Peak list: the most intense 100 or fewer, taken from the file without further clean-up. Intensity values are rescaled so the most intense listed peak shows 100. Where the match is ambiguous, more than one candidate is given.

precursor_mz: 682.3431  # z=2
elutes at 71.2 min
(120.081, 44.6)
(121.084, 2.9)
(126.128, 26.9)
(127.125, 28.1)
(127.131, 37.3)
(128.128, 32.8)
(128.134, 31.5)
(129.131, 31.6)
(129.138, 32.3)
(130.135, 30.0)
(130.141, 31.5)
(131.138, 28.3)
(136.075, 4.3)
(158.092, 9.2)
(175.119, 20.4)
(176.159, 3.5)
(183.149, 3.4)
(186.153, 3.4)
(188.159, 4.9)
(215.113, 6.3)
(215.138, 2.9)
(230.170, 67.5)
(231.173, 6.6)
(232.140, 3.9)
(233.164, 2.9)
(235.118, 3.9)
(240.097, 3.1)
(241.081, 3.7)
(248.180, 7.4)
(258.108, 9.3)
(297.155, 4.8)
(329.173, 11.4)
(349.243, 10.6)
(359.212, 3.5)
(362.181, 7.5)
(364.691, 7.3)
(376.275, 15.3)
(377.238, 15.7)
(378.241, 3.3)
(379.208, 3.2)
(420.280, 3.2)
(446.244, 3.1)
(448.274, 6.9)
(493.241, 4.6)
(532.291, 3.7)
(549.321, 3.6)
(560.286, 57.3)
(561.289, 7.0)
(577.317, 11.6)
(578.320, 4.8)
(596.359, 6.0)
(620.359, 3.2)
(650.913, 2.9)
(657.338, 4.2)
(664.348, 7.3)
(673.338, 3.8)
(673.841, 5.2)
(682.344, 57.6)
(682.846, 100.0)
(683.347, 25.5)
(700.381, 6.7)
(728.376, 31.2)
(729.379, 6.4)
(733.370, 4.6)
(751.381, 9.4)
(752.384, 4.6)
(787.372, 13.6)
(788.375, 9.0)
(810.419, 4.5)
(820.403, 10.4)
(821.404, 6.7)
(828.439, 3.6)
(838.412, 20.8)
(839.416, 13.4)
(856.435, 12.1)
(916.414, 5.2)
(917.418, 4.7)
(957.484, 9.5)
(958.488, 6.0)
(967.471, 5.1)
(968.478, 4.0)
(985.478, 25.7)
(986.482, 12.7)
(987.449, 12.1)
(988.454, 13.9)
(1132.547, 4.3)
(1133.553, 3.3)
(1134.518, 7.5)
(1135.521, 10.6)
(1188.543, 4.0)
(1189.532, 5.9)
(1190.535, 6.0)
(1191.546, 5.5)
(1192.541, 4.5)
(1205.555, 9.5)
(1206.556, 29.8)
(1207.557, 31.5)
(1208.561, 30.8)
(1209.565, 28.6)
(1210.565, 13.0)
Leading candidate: [TMT6plex]-FAESSSFFGR - firm
Theoretical neutral mass: 1362.6771 Da
Bonds covered: 9 of 9
Protein: AT04491p (Dmel\CG14314, Q9VEB7)
Residues: 246-255
Organism: Drosophila melanogaster
Precursor neutral mass: 1362.672 Da
Explained peaks:
- cleaved tag, 230.170
- prec(2+), 682.344
- immonium F, 120.081
- reporter, 127.131
- reporter, 128.128
- reporter, 129.138
- reporter, 129.131
- reporter, 130.141
- reporter, 128.134
- reporter, 130.135
- reporter, 131.138
- reporter, 127.125
- reporter, 126.128
- b7, 985.478
- b6, 838.412
- y1, 175.119
- b1, 377.238
- y9 iso1, 988.454
- y7, 787.372
- b6 iso1, 839.416
- b7 iso1, 986.482
- y9, 987.449
- b3, 577.317
- a1, 349.243
- b6-H2O, 820.403
- a7, 957.484
- b5, 751.381
- y1-NH3, 158.092
- y7 iso1, 788.375
- y3-NH3, 362.181
- b4, 664.348
- b2, 448.274
- b6-H2O iso1, 821.404
- cleaved tag iso1, 231.173
- y2-NH3, 215.113
- a7 iso1, 958.488
- prec-H2O(2+) iso1, 673.841
- y8, 916.414
- b7-H2O, 967.471
- b3 iso1, 578.320
- y8 iso1, 917.418
- b5 iso1, 752.384
- b5-H2O, 733.370
- a6, 810.419
- b8, 1132.547
- b7-H2O iso1, 968.478
- y2, 232.140
- prec-H2O(2+), 673.338
- a3, 549.321
- b8 iso1, 1133.553
- b1 iso1, 378.241
- y3, 379.208
- a2, 420.280
- immonium F iso1, 121.084

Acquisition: In terms of species, the sample is from Drosophila melanogaster. Peptides were generated by digestion with trypsin. Which instrument and fragmentation? Orbitrap Fusion and HCD.